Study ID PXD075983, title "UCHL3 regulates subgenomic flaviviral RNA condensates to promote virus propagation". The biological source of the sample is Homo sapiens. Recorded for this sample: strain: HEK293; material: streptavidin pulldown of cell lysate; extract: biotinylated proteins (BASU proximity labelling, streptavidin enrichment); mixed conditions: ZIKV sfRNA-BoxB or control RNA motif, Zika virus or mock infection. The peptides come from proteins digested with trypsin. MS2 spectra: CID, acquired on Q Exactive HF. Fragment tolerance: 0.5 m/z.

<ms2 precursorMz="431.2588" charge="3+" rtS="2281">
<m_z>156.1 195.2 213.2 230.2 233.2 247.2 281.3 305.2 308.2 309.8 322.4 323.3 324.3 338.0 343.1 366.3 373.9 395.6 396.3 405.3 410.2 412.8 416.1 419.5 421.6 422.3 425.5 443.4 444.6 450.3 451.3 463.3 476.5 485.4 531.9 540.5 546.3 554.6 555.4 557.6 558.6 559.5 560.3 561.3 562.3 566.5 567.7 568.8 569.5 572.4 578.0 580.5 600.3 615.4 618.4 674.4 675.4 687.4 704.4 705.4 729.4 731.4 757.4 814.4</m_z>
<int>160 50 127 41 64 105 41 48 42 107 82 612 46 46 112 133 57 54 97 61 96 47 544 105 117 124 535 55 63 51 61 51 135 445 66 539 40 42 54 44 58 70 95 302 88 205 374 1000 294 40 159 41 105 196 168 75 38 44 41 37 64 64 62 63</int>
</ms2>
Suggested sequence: QK[TMTpro]IGLSDAR
P(correct): 35%
Also possible: [TMTpro]-SAPSGHK[TMTpro] - 5%
The fragments do not clearly separate these candidates.
Observed mass: 1290.755 Da
Matched peaks under the best match:
  618.4 y6
  309.8 y6^2
  674.4 b3
  559.5 b8^2
  343.1 y3-18
  600.3 y6-18
  366.3 y7^2 or b4^2
  561.3 y5 or b2
  425.5 precursor-18^3
  675.4 b3 isotope